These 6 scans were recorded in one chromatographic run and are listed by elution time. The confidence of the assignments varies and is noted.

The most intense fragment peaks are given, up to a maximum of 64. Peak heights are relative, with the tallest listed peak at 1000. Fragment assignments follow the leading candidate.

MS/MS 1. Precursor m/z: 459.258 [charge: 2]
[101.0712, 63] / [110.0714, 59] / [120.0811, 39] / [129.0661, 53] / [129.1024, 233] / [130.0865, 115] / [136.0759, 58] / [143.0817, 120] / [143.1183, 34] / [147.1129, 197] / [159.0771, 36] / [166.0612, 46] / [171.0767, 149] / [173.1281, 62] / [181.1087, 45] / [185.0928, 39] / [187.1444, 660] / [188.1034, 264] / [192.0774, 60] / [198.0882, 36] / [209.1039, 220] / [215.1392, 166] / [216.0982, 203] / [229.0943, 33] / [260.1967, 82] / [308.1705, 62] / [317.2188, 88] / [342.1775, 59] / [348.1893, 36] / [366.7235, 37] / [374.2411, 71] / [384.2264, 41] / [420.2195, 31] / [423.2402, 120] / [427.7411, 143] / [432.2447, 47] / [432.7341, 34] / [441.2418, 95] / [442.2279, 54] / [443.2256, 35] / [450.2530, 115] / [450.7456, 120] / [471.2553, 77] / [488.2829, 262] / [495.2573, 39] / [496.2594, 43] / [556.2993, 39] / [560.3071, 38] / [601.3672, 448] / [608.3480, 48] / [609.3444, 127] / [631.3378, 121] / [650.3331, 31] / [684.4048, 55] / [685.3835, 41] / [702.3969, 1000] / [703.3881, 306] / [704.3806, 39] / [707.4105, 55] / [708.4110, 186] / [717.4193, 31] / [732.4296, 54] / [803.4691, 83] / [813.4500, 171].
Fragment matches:
| m/z | ion |
|---|---|
| 147.11 | y(1) +K |
| 260.20 | y(2) +L |
| 374.24 | y(3) +N |
| 488.28 | y(4) +N |
| 601.37 | y(5) +L |
| 803.47 | y(7) +TT |
| 216.10 | b(2) +NT |
| 129.10 | y(1)-H2O |
| 130.09 | y(1)-NH3 |
| 471.26 | y(4)-NH3 |
| 684.40 | y(6)-H2O |
| 685.38 | y(6)-NH3 |
| 198.09 | b(2)-H2O |
| 188.10 | a(2) |
| 450.25 | precursor-H2O(2+) |
| 450.75 | precursor-NH3(2+) |
| 342.18 | int LNN |
| 443.23 | int TLNN |
Candidate peptides:
#1 NTTLNNLK (confidence 0.99)
Elemental formula: C38H68N12O14; Intensity explained: 33%; Bonds covered: 7 of 7; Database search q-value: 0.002; Species: Methanococcus maripaludis; Measured neutral mass: 916.501 Da
Probable second peptide in the scan: AHVLFSGGK (2+, m/z 458.26): b(2) 209.10, b(3) 308.17, y(4) 348.19, y(5) 495.26, y(7) 707.41

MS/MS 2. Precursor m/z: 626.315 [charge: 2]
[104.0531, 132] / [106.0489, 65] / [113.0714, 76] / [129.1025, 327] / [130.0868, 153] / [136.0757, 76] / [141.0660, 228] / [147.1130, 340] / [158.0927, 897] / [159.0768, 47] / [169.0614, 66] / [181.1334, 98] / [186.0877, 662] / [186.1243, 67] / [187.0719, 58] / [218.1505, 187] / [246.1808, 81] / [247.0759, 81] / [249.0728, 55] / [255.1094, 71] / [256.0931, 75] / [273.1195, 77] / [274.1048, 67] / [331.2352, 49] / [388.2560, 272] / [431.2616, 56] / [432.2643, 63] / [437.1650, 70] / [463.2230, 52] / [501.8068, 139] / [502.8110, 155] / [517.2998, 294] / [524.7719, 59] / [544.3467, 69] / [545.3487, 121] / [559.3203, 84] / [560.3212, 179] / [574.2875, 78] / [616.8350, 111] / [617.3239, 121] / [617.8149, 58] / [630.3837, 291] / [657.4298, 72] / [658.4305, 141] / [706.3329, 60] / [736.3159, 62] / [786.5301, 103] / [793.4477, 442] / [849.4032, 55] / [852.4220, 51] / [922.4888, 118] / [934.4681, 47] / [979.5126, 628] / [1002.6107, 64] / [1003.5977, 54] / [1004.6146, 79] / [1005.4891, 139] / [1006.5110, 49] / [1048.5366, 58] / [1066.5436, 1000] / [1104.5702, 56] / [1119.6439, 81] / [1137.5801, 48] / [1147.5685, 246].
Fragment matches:
| m/z | ion |
|---|---|
| 147.11 | y(1) +K |
| 218.15 | y(2) +A |
| 331.24 | y(3) +I |
| 388.26 | y(4) +G |
| 517.30 | y(5) +E |
| 630.38 | y(6) +I |
| 793.45 | y(7) +Y |
| 922.49 | y(8) +E |
| 979.51 | y(9) +G |
| 1066.54 | y(10) +S |
| 1137.58 | y(11) +A |
| 186.09 | b(2) +NA |
| 273.12 | b(3) +S |
| 129.10 | y(1)-H2O |
| 130.09 | y(1)-NH3 |
| 1048.54 | y(10)-H2O |
| 524.77 | y(10)-H2O(2+) |
| 169.06 | b(2)-NH3 |
| 255.11 | b(3)-H2O |
| 256.09 | b(3)-NH3 |
| 158.09 | a(2) |
| 141.07 | int AS-H2O |
| 159.08 | int AS |
| 187.07 | int GE |
| 274.10 | int SGE |
| 437.17 | int SGEY |
| 463.22 | int GEYI |
| 136.08 | imm. Y |
Candidate peptides:
#1 NASGEYIEGIAK (confidence 0.99)
Elemental formula: C54H86N14O20; Intensity explained: 67%; Bonds covered: 11 of 11; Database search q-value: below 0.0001; Species: Methanococcus maripaludis; Measured neutral mass: 1250.615 Da

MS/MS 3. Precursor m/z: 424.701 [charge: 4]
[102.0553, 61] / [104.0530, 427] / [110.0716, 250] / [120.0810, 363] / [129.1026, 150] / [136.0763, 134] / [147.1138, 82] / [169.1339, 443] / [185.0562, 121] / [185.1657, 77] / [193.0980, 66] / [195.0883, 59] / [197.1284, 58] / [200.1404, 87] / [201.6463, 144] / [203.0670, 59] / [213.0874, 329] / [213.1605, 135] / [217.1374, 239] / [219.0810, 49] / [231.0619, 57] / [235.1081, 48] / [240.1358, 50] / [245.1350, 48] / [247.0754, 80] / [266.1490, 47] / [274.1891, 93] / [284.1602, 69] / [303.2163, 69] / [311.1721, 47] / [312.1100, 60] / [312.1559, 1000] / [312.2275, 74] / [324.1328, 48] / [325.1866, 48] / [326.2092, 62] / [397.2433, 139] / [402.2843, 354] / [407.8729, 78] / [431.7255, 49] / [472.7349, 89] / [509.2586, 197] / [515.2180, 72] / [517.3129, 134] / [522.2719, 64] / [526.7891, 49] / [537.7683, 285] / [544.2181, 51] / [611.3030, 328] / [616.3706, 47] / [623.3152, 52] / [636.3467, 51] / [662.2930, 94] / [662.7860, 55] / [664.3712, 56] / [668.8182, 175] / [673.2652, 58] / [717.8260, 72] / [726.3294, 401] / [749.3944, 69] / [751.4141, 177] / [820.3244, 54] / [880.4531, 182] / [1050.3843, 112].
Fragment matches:
| m/z | ion |
|---|---|
| 147.11 | y(1) +K |
| 303.22 | y(2) +R |
| 402.28 | y(3) +V |
| 201.65 | y(3)(2+) |
| 517.31 | y(4) +D |
| 664.37 | y(5) +F |
| 751.41 | y(6) +S |
| 880.45 | y(7) +E |
| 509.26 | y(8)(2+) +H |
| 537.77 | y(9)(2+) +G |
| 611.30 | y(10)(2+) +F |
| 407.87 | y(10)(3+) |
| 668.82 | y(11)(2+) +D |
| 726.33 | y(12)(2+) +D |
| 245.14 | b(2) +LM |
| 129.10 | y(1)-H2O |
| 431.73 | y(7)-H2O(2+) |
| 717.83 | y(12)-NH3(2+) |
| 217.14 | a(2) |
| 195.09 | int GH |
| 203.07 | int DD-CO |
| 219.08 | int MD-CO |
| 231.06 | int DD |
| 235.11 | int SF |
| 247.08 | int MD |
| 324.13 | int GHE |
| 102.06 | imm. E |
| 104.05 | imm. M |
| 110.07 | imm. H |
| 120.08 | imm. F |
Candidate peptides:
#1 LMDDFGHESFDVRK (confidence 0.99)
Elemental formula: C74H110N20O24S; Intensity explained: 54%; Bonds covered: 12 of 13; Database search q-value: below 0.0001; Species: Methanococcus maripaludis; Measured neutral mass: 1694.775 Da

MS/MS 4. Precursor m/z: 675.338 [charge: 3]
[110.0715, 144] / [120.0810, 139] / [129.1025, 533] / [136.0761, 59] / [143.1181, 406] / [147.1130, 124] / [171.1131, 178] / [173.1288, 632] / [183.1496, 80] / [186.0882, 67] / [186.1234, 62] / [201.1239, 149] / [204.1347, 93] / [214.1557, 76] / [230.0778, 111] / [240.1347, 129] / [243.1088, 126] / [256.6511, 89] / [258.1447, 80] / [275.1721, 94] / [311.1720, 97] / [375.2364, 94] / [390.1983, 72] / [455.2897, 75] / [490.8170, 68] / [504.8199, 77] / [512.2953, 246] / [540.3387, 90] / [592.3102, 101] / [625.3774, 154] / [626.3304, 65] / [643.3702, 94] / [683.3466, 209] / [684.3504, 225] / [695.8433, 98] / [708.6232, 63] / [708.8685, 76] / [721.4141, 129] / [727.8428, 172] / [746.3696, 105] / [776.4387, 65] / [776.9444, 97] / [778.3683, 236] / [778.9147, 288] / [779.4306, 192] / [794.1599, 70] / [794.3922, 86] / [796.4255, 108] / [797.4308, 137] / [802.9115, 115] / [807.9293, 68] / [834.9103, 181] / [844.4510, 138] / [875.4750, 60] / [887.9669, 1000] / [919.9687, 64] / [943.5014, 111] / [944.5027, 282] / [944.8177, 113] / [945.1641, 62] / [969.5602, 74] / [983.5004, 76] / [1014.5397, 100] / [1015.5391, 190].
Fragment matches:
| m/z | ion |
|---|---|
| 147.11 | y(1) +K |
| 204.13 | y(2) +G |
| 727.84 | y(13)(2+) |
| 778.37 | y(14)(2+) +T |
| 834.91 | y(15)(2+) +I |
| 919.97 | y(17)(2+) +GL |
| 186.09 | b(2) +AN |
| 243.11 | b(3) +G |
| 129.10 | y(1)-H2O |
| 186.12 | y(2)-H2O |
| 695.84 | y(13)-CH4SO(2+) |
| 746.37 | y(14)-CH4SO(2+) |
| 802.91 | y(15)-CH4SO(2+) |
| 887.97 | y(17)-CH4SO(2+) |
| 120.08 | imm. F |
Candidate peptides:
#1 ANGLITPFRPMSM(ox)EATSGK (confidence 0.55)
#2 ANGLITPFRPM(ox)SMEATSGK (confidence 0.35)
Species: Methanococcus maripaludis; Measured neutral mass: 2022.992 Da

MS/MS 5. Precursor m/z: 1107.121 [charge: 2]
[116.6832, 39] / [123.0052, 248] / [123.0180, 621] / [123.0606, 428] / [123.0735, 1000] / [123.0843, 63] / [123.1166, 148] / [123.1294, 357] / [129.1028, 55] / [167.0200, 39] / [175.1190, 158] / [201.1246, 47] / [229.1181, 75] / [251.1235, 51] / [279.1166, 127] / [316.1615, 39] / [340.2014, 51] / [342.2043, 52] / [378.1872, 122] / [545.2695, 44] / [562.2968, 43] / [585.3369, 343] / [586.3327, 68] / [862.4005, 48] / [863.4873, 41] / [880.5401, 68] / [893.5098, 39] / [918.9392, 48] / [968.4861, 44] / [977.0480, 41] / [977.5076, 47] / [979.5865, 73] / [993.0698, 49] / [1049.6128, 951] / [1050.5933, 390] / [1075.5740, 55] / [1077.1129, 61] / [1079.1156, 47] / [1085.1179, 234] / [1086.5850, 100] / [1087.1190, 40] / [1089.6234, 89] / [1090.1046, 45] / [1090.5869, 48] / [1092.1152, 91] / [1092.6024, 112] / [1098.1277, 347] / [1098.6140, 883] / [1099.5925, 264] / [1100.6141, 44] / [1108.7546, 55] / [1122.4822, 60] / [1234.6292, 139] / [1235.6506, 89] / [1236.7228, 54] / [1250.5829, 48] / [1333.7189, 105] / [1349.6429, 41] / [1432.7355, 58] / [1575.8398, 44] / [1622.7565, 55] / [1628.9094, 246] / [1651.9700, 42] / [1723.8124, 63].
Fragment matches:
| m/z | ion |
|---|---|
| 175.12 | y(1) +R |
| 562.30 | y(5) |
| 977.51 | y(9) |
| 1090.59 | y(10) +L |
| 1234.63 | y(12) +GS |
| 1333.72 | y(13) +V |
| 1628.91 | y(16) +PVV |
| 993.07 | y(19)(2+) +LSR |
| 1049.61 | y(20)(2+) +I |
| 229.12 | b(2) +DI |
| 342.20 | b(3) +L |
| 585.34 | b(5) +SR |
| 880.54 | b(8) +PVV |
| 979.59 | b(9) +V |
| 1236.72 | b(12) +GSL |
| 1651.97 | b(16) |
| 316.16 | y(3)-NH3 |
| 545.27 | y(5)-NH3 |
| 863.49 | b(8)-NH3 |
| 201.12 | a(2) |
| 1098.13 | precursor-H2O(2+) |
| 1098.61 | precursor-NH3(2+) |
Candidate peptides:
#1 DILSRPVVVGSLNTSITQASR (confidence 0.99)
Elemental formula: C94H165N29O32; Intensity explained: 41%; Bonds covered: 10 of 20; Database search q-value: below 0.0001; Species: Methanococcus maripaludis; Measured neutral mass: 2212.227 Da

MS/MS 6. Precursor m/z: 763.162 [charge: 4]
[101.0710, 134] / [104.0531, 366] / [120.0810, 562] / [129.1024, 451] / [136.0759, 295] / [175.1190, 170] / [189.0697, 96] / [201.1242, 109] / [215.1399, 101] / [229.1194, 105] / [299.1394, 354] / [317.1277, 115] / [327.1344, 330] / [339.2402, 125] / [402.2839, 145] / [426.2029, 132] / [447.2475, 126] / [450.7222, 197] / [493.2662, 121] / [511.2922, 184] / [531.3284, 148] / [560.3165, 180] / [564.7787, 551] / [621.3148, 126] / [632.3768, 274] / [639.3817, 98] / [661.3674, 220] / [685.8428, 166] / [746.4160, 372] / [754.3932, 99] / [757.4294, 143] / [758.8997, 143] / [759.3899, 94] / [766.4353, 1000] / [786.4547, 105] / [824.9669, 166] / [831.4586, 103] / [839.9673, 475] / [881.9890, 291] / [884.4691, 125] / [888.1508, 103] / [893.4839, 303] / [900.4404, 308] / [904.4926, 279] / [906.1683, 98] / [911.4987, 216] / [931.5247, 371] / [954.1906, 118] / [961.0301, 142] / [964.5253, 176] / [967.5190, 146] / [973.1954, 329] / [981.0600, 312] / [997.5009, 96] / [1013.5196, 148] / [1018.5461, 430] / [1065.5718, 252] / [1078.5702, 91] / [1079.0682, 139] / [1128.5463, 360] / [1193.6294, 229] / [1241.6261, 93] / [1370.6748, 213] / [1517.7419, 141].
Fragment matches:
| m/z | ion |
|---|---|
| 402.28 | y(3) +RVK |
| 746.42 | y(7) |
| 893.48 | y(8) +F |
| 447.25 | y(8)(2+) |
| 661.37 | y(12)(2+) |
| 884.47 | y(25)(3+) |
| 1079.07 | b(20)(2+) |
| 129.10 | y(1)-H2O |
| 1013.52 | b(19)-H2O(2+) |
| 215.14 | a(2) |
| 758.90 | precursor-NH3(4+) |
| 120.08 | imm. F |
| 136.08 | imm. Y |
Candidate peptides:
#1 EIRLEAPAAYEVGSELDVTLFATGDRVK (confidence 0.60)
Measured neutral mass: 3048.619 Da

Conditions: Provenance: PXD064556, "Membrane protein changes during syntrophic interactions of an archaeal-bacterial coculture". Species listed for the study: Nitratidesulfovibrio vulgaris str. Hildenborough and Methanococcus maripaludis S2. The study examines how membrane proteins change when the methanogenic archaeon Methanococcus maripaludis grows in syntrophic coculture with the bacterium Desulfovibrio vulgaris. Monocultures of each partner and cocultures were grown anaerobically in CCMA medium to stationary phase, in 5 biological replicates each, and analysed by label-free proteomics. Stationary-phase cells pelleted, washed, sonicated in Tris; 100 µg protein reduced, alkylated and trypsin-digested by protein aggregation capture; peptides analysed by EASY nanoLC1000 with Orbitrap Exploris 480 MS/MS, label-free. Recorded for this sample: treatment: monoculture; material: whole cells; medium: CCMA medium, anaerobic, 37 °C; time: stationary phase. The peptides come from proteins digested with trypsin. Instrument and fragmentation method: Orbitrap Exploris 480, HCD.